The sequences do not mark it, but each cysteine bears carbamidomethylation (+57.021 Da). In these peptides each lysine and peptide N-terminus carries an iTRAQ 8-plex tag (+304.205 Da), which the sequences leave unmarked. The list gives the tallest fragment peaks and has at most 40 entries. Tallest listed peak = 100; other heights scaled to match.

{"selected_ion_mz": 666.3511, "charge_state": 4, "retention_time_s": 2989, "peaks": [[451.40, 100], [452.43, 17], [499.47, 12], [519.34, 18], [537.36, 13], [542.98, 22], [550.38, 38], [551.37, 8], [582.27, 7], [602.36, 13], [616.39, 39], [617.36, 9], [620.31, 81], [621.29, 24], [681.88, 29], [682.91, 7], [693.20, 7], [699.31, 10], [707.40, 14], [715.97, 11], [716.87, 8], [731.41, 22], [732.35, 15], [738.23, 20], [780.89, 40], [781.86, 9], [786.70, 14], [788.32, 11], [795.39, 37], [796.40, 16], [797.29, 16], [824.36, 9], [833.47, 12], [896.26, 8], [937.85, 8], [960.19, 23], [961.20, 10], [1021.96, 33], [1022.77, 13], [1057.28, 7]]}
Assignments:
mz,ion
451.40,y1 +K
550.38,y2 +V
499.47,y6^2
542.98,y7^2 +S
616.39,y8^2 +F
731.41,y10^2 +ET
795.39,y11^2 +Q
937.85,y14^2 +GDL
1021.96,y16^2 +PA
519.34,b2 +TL
620.31,b3 +T
788.32,b5 +PA
833.47,b13^2
1057.28,b17^2
602.36,b3-H2O
707.40,b11-H2O^2
780.89,b12-H2O^2
452.43,y1 13C
551.37,y2 13C
621.29,b3 13C
Putative peptide: TLTPAGDLQETFSGM(+15.99)DQVK
Probability: 0.99
Elemental formula: C101[13C]14H188N28[15N]2O39S | Monoisotopic mass: 2661.3781 Da | Precursor mass error: -1.1 ppm | Cleavages seen: 10 of 18 | Protein: Presequence protease, mitochondrial (Pitrm1, A0A0G2K6D5)

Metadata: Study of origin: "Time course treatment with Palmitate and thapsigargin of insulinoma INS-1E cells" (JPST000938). The sample analysed here came from Rattus rattus. Sample details: material: INS-1E insulinoma cells; strain: INS-1E. The proteins underwent trypsin digestion. Spectra were recorded on LTQ Orbitrap Velos using CID fragmentation. The fragment scans are low resolution (about ±0.5 m/z).